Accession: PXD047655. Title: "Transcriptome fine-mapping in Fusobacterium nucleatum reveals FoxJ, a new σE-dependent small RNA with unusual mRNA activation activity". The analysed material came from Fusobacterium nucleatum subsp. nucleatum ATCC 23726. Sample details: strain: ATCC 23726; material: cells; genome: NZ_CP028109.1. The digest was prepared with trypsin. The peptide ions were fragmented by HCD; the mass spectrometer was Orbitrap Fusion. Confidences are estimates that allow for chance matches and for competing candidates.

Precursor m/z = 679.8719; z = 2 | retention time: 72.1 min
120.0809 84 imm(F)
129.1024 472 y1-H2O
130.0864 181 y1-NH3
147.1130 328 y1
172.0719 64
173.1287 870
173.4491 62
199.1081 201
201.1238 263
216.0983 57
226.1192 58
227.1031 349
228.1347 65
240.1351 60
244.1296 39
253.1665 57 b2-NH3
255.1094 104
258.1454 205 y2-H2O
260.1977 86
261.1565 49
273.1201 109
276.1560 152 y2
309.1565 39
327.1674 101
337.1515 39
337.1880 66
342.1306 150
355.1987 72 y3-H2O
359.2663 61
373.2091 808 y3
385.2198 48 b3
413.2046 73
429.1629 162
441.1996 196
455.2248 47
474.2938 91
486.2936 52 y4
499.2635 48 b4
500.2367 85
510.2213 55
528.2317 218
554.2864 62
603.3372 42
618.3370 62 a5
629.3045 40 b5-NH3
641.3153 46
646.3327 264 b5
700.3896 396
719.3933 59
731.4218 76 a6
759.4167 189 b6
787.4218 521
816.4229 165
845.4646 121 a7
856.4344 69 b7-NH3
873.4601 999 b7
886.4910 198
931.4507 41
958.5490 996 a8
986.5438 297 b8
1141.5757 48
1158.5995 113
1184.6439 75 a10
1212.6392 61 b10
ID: LRDNFINIPEK - 90%
Modifications: none
Theoretical neutral mass: 1357.7354 Da
Precursor mass error: -4.5 ppm
Matched intensity: 51%
Protein match: Oxidoreductase, aldo/keto reductase family protein (HMPREF0397_1947, D5RFG2)
Species: Fusobacterium nucleatum
Precursor neutral mass: 1357.729 Da
Order not fixed by the main ion series: L1-D3
Likely interfering peptide: SLGNTVSPEDVIK, 2+, precursor 679.86. Ions: b2 201.1238, y2 260.1977, y3 359.2663, y4 474.2938, y5 603.3372, y6 700.3896, y7 787.4218, y8 886.4910, y11 1158.5995